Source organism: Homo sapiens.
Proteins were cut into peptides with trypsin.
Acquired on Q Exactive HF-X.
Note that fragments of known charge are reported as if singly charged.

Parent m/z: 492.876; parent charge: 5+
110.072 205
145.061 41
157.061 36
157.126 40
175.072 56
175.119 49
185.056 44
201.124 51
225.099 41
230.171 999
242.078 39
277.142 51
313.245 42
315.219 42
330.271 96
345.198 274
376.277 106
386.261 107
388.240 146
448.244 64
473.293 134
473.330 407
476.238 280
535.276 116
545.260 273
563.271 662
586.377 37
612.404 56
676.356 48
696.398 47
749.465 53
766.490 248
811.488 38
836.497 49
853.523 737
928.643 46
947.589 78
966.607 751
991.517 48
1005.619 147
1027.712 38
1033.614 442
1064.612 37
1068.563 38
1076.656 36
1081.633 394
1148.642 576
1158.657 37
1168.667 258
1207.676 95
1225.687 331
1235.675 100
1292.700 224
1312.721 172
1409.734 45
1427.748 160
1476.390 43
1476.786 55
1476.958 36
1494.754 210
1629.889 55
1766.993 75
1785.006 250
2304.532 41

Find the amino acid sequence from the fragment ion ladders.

The 5+ precursor ion, m/z 492.876, has neutral mass 2459.344 Da.

y-ion ladder, read starting at the C-terminus, from H2O plus a proton (19.018):
y1 376.277: +357.259 = K(+229.16)
y2 473.330: +97.053 = P
y4 766.490: +293.160 = a gap that may be H + R (this step gives no order)
y5 853.523: +87.033 = S
y6 966.607: +113.084 = L/I
y7 1081.633: +115.026 = D
y8 1168.667: +87.034 = S
y9 1225.687: +57.020 = G
y10 1312.721: +87.034 = S
y11 1427.748: +115.027 = D
y12 1785.006: +357.258 = K(+229.16)
From: last y ion; to: whole peptide (MH+); difference: 675.34 = a gap (residues unknown)

The b series goes from the N-terminus, and its starting value is a proton (1.007):
b1 345.198: +344.191 = D with the terminal +229.16
b2 476.238: +131.040 = M
b3 563.271: +87.033 = S
b4 676.356: +113.085 = L/I
b5 1033.614: +357.258 = K(+229.16)
b6 1148.642: +115.028 = D
b7 1235.675: +87.033 = S
b8 1292.700: +57.025 = G
b10 1494.754: +202.054 = a gap that may be D + S (this step gives no order)

The steps fix [+229.1629]-DMSLK[+229.1629]DSGSDLS<293.160>PK[+229.1629], where a mass stands for residues that they leave open. Any L could be I.

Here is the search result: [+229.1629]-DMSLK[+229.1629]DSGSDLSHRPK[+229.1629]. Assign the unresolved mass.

293.160 = HR (calculated 293.160)
The peptide's calculated mass is 2459.341 Da.

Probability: 0.99
Assignments:
immonium H	110.072
SG internal	145.061
SL internal	201.124
SH internal	225.099
whole tag	230.171
y3 2+	315.219
b1	345.198
y1	376.277
a2	448.244
K[+229.1629]D internal	473.293
y2	473.330
b2	476.238
a3	535.276
b3-H2O	545.260
b3	563.271
LK[+229.1629]D internal	586.377
y3-NH3	612.404
b4	676.356
y4-NH3	749.465
y4	766.490
y5-NH3	836.497
y5	853.523
y6	966.607
a5	1005.619
b5	1033.614
y7-NH3	1064.612
y7	1081.633
b6	1148.642
y8	1168.667
y9-H2O	1207.676
y9	1225.687
b7	1235.675
b8	1292.700
y10	1312.721
y11-H2O	1409.734
y11	1427.748
b10	1494.754
y12-H2O	1766.993
y12	1785.006